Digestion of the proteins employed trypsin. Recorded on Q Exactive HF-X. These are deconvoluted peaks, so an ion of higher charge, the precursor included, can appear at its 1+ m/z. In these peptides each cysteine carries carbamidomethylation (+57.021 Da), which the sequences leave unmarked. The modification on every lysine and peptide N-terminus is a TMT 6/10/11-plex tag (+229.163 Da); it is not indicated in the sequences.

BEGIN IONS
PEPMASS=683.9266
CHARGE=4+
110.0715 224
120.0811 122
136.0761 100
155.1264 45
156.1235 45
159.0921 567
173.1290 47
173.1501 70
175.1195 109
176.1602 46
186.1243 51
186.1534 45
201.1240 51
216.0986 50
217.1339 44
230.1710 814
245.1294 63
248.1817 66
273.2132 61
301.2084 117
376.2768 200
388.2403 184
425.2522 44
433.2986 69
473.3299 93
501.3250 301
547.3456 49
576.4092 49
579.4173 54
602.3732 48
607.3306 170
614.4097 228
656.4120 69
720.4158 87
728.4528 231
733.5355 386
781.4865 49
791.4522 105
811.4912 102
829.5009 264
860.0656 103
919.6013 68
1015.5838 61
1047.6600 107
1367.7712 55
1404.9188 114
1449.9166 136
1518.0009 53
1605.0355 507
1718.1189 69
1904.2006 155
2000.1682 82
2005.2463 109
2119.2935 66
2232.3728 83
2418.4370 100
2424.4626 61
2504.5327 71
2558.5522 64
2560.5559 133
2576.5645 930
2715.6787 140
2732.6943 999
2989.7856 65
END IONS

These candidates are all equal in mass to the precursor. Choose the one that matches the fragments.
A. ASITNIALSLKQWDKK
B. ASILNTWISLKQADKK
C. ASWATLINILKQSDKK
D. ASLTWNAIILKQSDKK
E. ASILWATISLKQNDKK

Select B (ASILNTWISLKQADKK). Matched b and y ions: 11 for A, 20 for B, 6 for C, 9 for D and 10 for E.

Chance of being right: 99%
Peaks accounted for: p at 2732.6943 | cleaved tag at 230.1710 | imm. W at 159.0921 | y8 at 1605.0355 | y2 at 733.5355 | b3 at 501.3250 | b6 at 829.5009 | b5 at 728.4528 | b4 at 614.4097 | y1 at 376.2768 | b2 at 388.2403 | y10 at 1904.2006 | b1 at 301.2084 | y6 at 1404.9188 | y11 at 2005.2463 | y5 at 1047.6600 | a3 at 473.3299 | y13 at 2232.3728 | b14 at 2000.1682 | y9 at 1718.1189 | y4 at 919.6013 | y12 at 2119.2935 | b7 at 1015.5838 | a1 at 273.2132 | y7 at 1518.0009 | int SI at 201.1240 | int NT at 216.0986 | int SI-CO at 173.1290